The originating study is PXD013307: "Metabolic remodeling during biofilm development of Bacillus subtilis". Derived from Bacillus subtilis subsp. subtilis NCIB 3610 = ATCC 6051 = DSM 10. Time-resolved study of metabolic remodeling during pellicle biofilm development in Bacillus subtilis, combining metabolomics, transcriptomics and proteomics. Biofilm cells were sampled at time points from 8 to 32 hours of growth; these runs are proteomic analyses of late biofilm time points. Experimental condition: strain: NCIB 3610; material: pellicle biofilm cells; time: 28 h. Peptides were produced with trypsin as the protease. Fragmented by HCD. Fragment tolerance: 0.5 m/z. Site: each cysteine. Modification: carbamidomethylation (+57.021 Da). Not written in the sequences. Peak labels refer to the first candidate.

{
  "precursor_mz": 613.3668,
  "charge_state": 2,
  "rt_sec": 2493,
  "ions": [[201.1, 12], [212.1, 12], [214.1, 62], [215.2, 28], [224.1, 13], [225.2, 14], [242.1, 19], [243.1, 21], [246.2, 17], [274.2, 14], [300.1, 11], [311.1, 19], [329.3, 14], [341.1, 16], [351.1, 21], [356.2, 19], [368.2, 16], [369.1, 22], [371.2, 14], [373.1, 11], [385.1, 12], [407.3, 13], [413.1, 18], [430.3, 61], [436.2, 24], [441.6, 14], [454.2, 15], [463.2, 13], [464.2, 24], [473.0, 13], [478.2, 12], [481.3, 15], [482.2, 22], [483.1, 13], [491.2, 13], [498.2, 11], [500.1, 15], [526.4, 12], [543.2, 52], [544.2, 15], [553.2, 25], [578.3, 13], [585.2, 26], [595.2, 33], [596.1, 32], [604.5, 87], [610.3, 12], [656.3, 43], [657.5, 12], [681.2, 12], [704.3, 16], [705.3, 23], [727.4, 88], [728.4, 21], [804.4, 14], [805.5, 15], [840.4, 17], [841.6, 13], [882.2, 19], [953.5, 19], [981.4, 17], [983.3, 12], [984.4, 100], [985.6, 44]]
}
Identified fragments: 214.1 is a2, 224.1 is b2-H2O, 225.2 is b2-NH3, 242.1 is b2, 356.2 is y3-NH3, 368.2 is b4-H2O, 369.1 is b4-NH3, 373.1 is y3, 413.1 is y4-NH3, 430.3 is y4, 481.3 is b5-H2O, 482.2 is b5-NH3, 543.2 is y5, 544.2 is y5 iso1, 553.2 is b6-NH3, 604.5 is precursor-H2O(2+), 656.3 is y6, 657.5 is y6 iso1, 727.4 is y7, 728.4 is y7 iso1, 840.4 is y8, 984.4 is y10, 985.6 is y10 iso1
ID: QIGSIAIIGPTR
Match probability: 0.99
Formula: C54H96N16O16; Error: +0.0 ppm; Intensity explained: 54%; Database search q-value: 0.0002; Neutral mass: 1224.719 Da; Order not fixed by the main ion series: Q1-I2, G3-S4, P10-R12